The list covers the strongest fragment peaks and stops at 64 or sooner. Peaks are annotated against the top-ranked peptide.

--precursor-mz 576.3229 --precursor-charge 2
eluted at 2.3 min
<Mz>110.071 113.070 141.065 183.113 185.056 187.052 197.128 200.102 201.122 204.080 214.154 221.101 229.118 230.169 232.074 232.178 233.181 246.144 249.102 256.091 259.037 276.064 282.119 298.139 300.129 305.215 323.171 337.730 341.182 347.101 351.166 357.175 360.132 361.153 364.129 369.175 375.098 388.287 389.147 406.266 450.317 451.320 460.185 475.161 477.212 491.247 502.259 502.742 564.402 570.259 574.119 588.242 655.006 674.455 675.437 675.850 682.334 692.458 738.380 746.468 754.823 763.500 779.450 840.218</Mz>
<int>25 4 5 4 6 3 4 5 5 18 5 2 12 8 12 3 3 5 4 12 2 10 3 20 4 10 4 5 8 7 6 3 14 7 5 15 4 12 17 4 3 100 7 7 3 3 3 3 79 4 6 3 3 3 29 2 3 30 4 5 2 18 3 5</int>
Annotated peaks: y1+ = 451.320, y2+ = 564.402, y3+ = 692.458, y4+ = 763.500, b2+ = 229.118, b3+ = 389.147, b4+ = 460.185, b5+ = 588.242, y3-H2O+ = 674.455, y3-NH3+ = 675.437, y4-NH3+ = 746.468, a2+ = 201.122, a3+ = 361.153, AQ internal = 200.102, C[+57.0215]A-CO internal = 204.080, C[+57.0215]A internal = 232.074, DC[+57.0215] internal = 276.064, DC[+57.0215]A internal = 347.101, C[+57.0215]AQ internal = 360.132, DC[+57.0215]AQ internal = 475.161, intact tag = 305.215
Call: LDC[+57.0215]AQLK[+304.2071]
Probability correct: 0.95
Next best: none found
Modified residues: carbamidomethylation on C3 and a TMTpro tag on K7
Molecular formula: C43[13C]7H87N11[15N]2O15S
Calculated mass: 1150.6341 Da
Error: -2.5 ppm
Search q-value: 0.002
Protein: 2',3'-cyclic-nucleotide 3'-phosphodiesterase (CNP, P09543)
Location: 156-162
Protein's organism: Homo sapiens
Observed mass: 1150.631 Da
Residues the ladder does not order: L1-D2

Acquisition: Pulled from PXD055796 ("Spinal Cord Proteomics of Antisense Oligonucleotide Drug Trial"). Species of origin: Homo sapiens. Sample conditions: run type: fraction series; material: spinal cord tissue; extract: high-pH reversed-phase peptide fraction; fraction: 54. Protein digestion was performed with trypsin. Data were collected with HCD fragmentation on Orbitrap Astral.